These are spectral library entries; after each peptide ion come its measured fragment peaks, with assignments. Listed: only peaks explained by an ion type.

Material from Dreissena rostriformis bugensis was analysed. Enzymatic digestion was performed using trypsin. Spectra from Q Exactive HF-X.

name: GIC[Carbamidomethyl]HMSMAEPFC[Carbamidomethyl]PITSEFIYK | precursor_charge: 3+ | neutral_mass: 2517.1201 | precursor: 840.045
m/e & Intensity & ion \\
104.053 & 18 & M immonium \\
120.081 & 49 & F immonium \\
129.102 & 31 & y1-H2O \\
130.086 & 17 & y1-NH3 \\
133.043 & 38 & C(cam) immonium \\
136.075 & 39 & Y immonium \\
147.113 & 29 & y1 \\
171.112 & 24 & b2 \\
310.176 & 37 & y2 \\
549.295 & 19 & y9++ \\
570.328 & 21 & y4 \\
599.242 & 34 & b5 \\
742.370 & 42 & y12-H2O++ \\
786.399 & 17 & y6 \\
817.316 & 27 & b7 \\
887.449 & 54 & y7 \\
888.353 & 31 & b8 \\
1017.392 & 92 & b9 \\
1097.589 & 100 & y9 \\
1257.618 & 20 & y10 \\
1258.624 & 21 & y10 iso1 \\
1261.517 & 18 & b11 \\
Match confidence: very high, 99%

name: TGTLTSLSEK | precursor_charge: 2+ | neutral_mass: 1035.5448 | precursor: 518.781
m/e & Intensity & ion \\
102.055 & 10 & E immonium \\
129.102 & 53 & y1-H2O \\
130.087 & 25 & y1-NH3 \\
131.081 & 22 & a2 \\
147.113 & 44 & y1 \\
159.076 & 43 & b2 \\
242.114 & 22 & b3-H2O \\
258.145 & 14 & y2-H2O \\
260.124 & 28 & b3 \\
276.156 & 14 & y2 \\
355.198 & 8 & b4-H2O \\
363.187 & 36 & y3 \\
430.740 & 19 & y8-H2O++ \\
476.271 & 15 & y4 \\
563.305 & 29 & y5 \\
646.340 & 8 & y6-H2O \\
664.351 & 100 & y6 \\
777.436 & 36 & y7 \\
878.477 & 17 & y8 \\
935.504 & 15 & y9 \\
Match confidence: very high, 99%

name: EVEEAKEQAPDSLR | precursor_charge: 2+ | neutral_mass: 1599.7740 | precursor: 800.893
m/e & Intensity & ion \\
102.055 & 10 & a1 \\
175.119 & 27 & y1 \\
200.140 & 10 & internal AK \\
201.124 & 53 & a2 \\
211.109 & 19 & b2-H2O \\
229.118 & 27 & b2 \\
241.082 & 14 & internal EE-H2O \\
259.093 & 28 & internal EE \\
329.182 & 8 & internal EAK \\
330.130 & 13 & internal EEA \\
340.150 & 20 & b3-H2O \\
358.162 & 19 & b3 \\
375.234 & 45 & y3 \\
469.193 & 13 & b4-H2O \\
487.203 & 17 & b4 \\
522.278 & 17 & y9++ \\
557.795 & 17 & y10++ \\
587.315 & 66 & y5 \\
613.809 & 5 & y11-NH3++ \\
622.312 & 9 & y11++ \\
622.815 & 9 & y11++ iso1 \\
658.352 & 53 & y6 \\
677.835 & 11 & y12-H2O++ \\
686.836 & 27 & y12++ \\
736.370 & 11 & y13++ \\
769.384 & 11 & y7-NH3 \\
786.410 & 57 & y7 \\
791.883 & 39 & p-H2O++ \\
792.384 & 47 & p-NH3++ \\
797.358 & 13 & b7-H2O \\
815.380 & 15 & b7 \\
897.442 & 11 & y8-H2O \\
915.452 & 100 & y8 \\
925.430 & 6 & b8-H2O \\
1014.467 & 7 & b9 \\
1043.548 & 64 & y9 \\
1114.580 & 41 & y10 \\
1225.614 & 6 & y11-H2O \\
1243.619 & 14 & y11 \\
1372.663 & 15 & y12 \\
Match confidence: very high, 99%

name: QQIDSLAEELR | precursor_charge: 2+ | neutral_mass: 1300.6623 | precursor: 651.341
m/e & Intensity & ion \\
101.071 & 24 & a1 \\
175.119 & 35 & y1 \\
201.124 & 9 & internal SL \\
229.119 & 10 & internal ID \\
239.114 & 58 & b2-H2O \\
240.097 & 63 & b2-NH3 \\
257.125 & 22 & b2 \\
288.203 & 40 & y2 \\
298.139 & 13 & internal IDS-H2O \\
316.150 & 10 & internal IDS \\
352.196 & 9 & b3-H2O \\
353.182 & 17 & b3-NH3 \\
417.245 & 14 & y3 \\
467.223 & 15 & b4-H2O \\
468.213 & 10 & b4-NH3 \\
546.288 & 20 & y4 \\
617.325 & 63 & y5 \\
642.333 & 78 & p-H2O++ \\
730.410 & 32 & y6 \\
817.443 & 82 & y7 \\
932.468 & 100 & y8 \\
1045.551 & 82 & y9 \\
Match confidence: very high, 99%